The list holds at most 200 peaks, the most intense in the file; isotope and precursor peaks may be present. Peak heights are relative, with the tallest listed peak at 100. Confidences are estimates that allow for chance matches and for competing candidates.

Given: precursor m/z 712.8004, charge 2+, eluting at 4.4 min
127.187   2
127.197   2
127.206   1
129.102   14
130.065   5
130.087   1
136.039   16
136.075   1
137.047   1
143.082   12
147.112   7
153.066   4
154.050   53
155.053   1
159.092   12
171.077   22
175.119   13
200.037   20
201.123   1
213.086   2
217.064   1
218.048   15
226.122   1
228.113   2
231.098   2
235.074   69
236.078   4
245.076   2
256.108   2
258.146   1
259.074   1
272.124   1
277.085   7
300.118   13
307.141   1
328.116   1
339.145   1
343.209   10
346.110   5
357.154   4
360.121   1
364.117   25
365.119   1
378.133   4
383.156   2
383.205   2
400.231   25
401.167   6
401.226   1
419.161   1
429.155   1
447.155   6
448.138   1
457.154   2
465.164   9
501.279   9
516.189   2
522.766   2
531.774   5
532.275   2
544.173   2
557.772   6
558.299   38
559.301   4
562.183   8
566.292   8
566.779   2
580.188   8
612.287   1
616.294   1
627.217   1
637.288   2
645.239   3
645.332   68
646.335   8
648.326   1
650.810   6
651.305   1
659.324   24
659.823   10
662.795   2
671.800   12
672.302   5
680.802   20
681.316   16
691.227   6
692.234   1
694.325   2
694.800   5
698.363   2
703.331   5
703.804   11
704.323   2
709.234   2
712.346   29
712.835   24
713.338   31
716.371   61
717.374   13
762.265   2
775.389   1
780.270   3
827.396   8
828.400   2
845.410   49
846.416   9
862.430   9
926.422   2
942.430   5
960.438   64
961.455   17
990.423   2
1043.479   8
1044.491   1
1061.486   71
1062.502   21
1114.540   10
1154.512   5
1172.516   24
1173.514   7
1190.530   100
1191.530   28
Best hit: SM[+15.9949]ETDEASGTGPAR [99%]
Monoisotopic mass: 1423.5885 Da; Precursor error: -1.6 ppm; Intensity explained: 64%; Cleavages seen: 11 of 13; Specificity: one end was not made by the enzyme
Peak labels: y1+ at 175.119; y3+ at 343.209; y4+ at 400.231; y5+ at 501.279; y6+ at 558.299; y7+ at 645.332; y8+ at 716.371; y9+ at 845.410; y10+ at 960.438; y11+ at 1061.486; y12+ at 1190.530; b2+ at 235.074; b3+ at 364.117; b4+ at 465.164; b5+ at 580.188; b6+ at 709.234; b7+ at 780.270; y4-NH3+ at 383.205; y8-H2O+ at 698.363; y9-H2O+ at 827.396; y10-H2O+ at 942.430; y11-H2O+ at 1043.479; y12-H2O+ at 1172.516; b2-CH4SO+ at 171.077; b2-H2O+ at 217.064; b3-CH4SO+ at 300.118; b3-H2O+ at 346.110; b4-CH4SO+ at 401.167; b4-H2O+ at 447.155; b5-H2O+ at 562.183; b6-CH4SO+ at 645.239; b6-H2O+ at 691.227; b7-H2O+ at 762.265; precursor-CH4SO++ at 680.802; int(ET-H2O) at 213.086; int(ET) at 231.098; int(DE) at 245.076; int(M[+15.9949]E-H2O) at 259.074; int(M[+15.9949]E) at 277.085; int(M[+15.9949]ET-H2O) at 360.121; int(M[+15.9949]ET) at 378.133; b2+ iso1 at 236.078; b3+ iso1 at 365.119; y6+ iso1 at 559.301; y7+ iso1 at 646.335; b6-H2O+ iso1 at 692.234; y8+ iso1 at 717.374; y9-H2O+ iso1 at 828.400; y9+ iso1 at 846.416; y11-H2O+ iso1 at 1044.491; y12-H2O+ iso1 at 1173.514; y12+ iso1 at 1191.530

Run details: Protease: trypsin. Fragmentation used: HCD.